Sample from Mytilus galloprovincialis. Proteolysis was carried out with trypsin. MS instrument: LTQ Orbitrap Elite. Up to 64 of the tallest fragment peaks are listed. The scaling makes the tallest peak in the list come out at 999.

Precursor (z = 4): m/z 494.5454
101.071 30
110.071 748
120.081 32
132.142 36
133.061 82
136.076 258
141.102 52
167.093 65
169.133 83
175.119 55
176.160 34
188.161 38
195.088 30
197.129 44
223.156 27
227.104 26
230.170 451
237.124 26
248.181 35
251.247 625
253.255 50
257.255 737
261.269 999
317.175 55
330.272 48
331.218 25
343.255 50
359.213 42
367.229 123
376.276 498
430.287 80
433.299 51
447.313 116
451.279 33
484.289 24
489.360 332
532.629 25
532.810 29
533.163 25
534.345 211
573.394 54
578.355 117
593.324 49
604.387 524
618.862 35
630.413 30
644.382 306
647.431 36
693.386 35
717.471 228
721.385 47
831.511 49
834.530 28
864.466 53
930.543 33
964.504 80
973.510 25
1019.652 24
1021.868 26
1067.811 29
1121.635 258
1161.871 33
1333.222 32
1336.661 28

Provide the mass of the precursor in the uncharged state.
A neutral mass of 1974.152 Da follows from (m/z − 1.00728) × 4.

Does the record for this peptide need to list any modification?
Yes. Present: a TMT 6/10/11-plex tag on the N-terminus, a TMT 6/10/11-plex tag on K2 and a TMT 6/10/11-plex tag on K11.

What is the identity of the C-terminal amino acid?
K, that is, lysine.

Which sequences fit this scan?
(tmt)-EK(tmt)GQYGHIDLK(tmt) [99%]

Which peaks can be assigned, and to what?
Imm-Q (101.071), Imm-H (110.071), Imm-Y (136.076), whole tag (230.170), a1 (331.218), b1 (359.213), y1 (376.276), b4++ (451.279), y2 (489.360), b5++ (532.810), y8-NH3++ (593.324), y3 (604.387), y4 (717.471), b6 (1121.635)

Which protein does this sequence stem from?
Amine oxidase (MGAL_10B022250, A0A8B6CEB9), residues 52 to 62.

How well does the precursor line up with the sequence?
The theoretical value, m/z 494.5450, yields a relative error of +0.9 ppm.

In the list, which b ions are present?
b1, b4, b5 and b6.

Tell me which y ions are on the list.
y1, y2, y3 and y4.